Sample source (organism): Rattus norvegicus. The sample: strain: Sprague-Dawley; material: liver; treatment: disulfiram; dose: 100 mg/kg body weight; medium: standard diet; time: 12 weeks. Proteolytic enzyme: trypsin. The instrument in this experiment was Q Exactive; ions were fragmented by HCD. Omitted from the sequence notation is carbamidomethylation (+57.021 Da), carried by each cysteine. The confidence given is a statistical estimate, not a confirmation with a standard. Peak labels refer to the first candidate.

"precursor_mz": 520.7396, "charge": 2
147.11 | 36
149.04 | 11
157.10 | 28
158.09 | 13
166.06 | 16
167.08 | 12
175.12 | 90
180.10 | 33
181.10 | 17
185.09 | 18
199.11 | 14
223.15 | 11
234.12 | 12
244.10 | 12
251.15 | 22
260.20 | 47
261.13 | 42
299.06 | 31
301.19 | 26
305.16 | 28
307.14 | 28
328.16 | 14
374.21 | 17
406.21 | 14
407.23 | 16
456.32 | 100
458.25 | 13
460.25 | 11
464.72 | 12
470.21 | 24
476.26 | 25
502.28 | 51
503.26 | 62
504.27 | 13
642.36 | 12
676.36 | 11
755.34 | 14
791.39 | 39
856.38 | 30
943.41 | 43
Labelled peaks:
* 147.11 = y1 +K
* 307.14 = y2 +C
* 470.21 = y3 +Y
* 755.34 = y6 +GEV
* 856.38 = y7 +T
* 943.41 = y8 +S
* 185.09 = b2 +PS
* 167.08 = b2-H2O
* 157.10 = a2
Leading candidate: PSTGEVYCK
Match confidence: confident, 99%
Close rivals: none found
Modifications: only the fixed ones | Error: +0.2 ppm | Share of listed intensity explained: 22% | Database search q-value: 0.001 | Observed mass: 1039.465 Da | Order taken from the database: G4-V6